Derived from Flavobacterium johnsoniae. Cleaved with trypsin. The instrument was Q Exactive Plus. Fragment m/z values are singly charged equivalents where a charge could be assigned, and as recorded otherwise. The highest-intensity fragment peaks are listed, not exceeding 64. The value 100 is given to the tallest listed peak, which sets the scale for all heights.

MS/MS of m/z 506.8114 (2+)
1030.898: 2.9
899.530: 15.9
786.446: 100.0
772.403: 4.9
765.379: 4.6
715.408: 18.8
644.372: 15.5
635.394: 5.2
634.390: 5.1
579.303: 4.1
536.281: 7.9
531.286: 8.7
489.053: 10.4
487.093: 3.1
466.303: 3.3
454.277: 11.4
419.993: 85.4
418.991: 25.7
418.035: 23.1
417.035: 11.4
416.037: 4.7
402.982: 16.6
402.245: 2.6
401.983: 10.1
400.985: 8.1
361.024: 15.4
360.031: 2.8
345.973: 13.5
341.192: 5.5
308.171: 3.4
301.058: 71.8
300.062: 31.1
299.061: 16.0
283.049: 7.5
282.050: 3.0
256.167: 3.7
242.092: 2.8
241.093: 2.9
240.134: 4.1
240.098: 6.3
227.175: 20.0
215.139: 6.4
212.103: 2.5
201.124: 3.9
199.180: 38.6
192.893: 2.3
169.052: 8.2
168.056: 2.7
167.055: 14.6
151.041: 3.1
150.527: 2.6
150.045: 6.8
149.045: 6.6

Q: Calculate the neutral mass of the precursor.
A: 1011.608 Da, the result of (m/z minus 1.00728) times 2.

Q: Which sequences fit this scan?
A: ILAALELNR
Reliability: almost certain

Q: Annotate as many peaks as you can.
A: 402.245 = y3 +LNR | 531.286 = y4 +E | 644.372 = y5 +L | 715.408 = y6 +A | 786.446 = y7 +A | 899.530 = y8 +L | 227.175 = b2 +IL | 199.180 = a2 | 256.167 = int LAA

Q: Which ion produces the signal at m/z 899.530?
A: That's y8 at m/z 899.530, in other words the last 8 residues (LAALELNR), charge 1+.

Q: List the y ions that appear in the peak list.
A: y3, y4, y5, y6, y7 and y8.

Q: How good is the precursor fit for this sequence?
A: Theory gives m/z 506.8111; the error is then +0.6 ppm.